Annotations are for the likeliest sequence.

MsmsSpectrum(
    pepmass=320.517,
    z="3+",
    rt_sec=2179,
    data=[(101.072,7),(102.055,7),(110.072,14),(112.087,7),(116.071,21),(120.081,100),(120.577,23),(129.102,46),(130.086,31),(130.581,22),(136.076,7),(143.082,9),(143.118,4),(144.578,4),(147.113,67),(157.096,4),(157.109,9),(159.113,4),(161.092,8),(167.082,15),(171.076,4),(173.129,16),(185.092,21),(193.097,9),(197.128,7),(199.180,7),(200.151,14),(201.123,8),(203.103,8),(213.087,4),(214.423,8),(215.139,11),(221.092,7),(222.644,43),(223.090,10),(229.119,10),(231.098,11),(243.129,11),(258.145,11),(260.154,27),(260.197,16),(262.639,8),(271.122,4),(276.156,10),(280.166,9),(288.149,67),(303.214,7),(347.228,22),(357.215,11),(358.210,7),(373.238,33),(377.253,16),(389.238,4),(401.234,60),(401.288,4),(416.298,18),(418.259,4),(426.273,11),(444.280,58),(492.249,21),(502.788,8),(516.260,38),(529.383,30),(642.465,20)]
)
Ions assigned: 147.11 -> y1 +K, 260.20 -> y2 +I, 347.23 -> y3 +S, 444.28 -> y4 +P, 222.64 -> y4^2, 288.15 -> b2 +RM, 144.58 -> b2^2, 401.23 -> b3 +L, 516.26 -> b4 +D, 129.10 -> y1-H2O, 130.09 -> y1-NH3, 426.27 -> y4-H2O, 271.12 -> b2-NH3, 260.15 -> a2, 373.24 -> a3, 157.10 -> int(PS-CO), 167.08 -> int(PS-H2O), 173.13 -> int(SI-CO), 185.09 -> int(PS), 201.12 -> int(SI), 213.09 -> int(DP), 229.12 -> int(LD), 112.09 -> imm(R-NH3)
Call: RMLDPSIK (confidence 0.99)
PTMs: none | Formula: C41H74N12O12S | Calculated monoisotopic mass: 958.5270 Da | Explained intensity: 54% | Bond coverage: 6 of 7 | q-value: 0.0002 | Species: Mus musculus | Precursor neutral mass: 958.529 Da

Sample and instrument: The sample comes from Mus musculus. Digestion protease: trypsin. Precursors were fragmented using HCD; instrument: Q Exactive HF.